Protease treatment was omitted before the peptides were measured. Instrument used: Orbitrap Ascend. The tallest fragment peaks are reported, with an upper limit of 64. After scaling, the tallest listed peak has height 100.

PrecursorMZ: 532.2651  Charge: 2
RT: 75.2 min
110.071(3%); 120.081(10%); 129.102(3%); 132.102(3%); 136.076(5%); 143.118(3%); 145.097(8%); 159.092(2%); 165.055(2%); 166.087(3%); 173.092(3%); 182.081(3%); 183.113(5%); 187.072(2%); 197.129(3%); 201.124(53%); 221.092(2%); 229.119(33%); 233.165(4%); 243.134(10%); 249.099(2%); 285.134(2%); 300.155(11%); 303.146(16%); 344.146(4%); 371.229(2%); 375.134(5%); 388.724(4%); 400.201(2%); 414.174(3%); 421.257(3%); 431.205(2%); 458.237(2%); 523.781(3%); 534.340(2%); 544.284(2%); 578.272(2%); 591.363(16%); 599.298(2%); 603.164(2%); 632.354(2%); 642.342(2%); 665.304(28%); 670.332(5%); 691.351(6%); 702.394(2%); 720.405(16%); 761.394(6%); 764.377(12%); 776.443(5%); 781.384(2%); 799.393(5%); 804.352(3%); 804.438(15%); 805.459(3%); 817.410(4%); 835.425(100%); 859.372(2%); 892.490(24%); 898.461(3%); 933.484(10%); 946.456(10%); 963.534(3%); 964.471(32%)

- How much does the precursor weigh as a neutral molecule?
  With 1.00728 as the proton mass, (m/z − 1.00728) × 2 = 1062.516 Da.

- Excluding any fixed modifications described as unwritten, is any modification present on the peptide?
  Modifications to report: none.

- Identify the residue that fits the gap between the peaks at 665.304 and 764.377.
  It works out to 99.073, which fits valine (V) (residue mass 99.068).

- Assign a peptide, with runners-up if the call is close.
  * VEAVSFQHF (99%)

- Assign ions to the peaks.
  y1 at 166.087 | y2 at 303.146 | y3 at 431.205 | y4 at 578.272 | y5 at 665.304 | y6 at 764.377 | b2 at 229.119 | b3 at 300.155 | y2-H2O at 285.134 | y3-NH3 at 414.174 | y7-H2O at 817.410 | a2 at 201.124 | H immonium at 110.071 | F immonium at 120.081
Likely interfering peptide: VEDEGLRVF, 2+, precursor 532.28. Ions: b3 at 344.146 | y3 at 421.257 | y4 at 534.340 | y5 at 591.363 | y6 at 720.405 | b7 at 799.393 | b8 at 898.461 | y8 at 964.471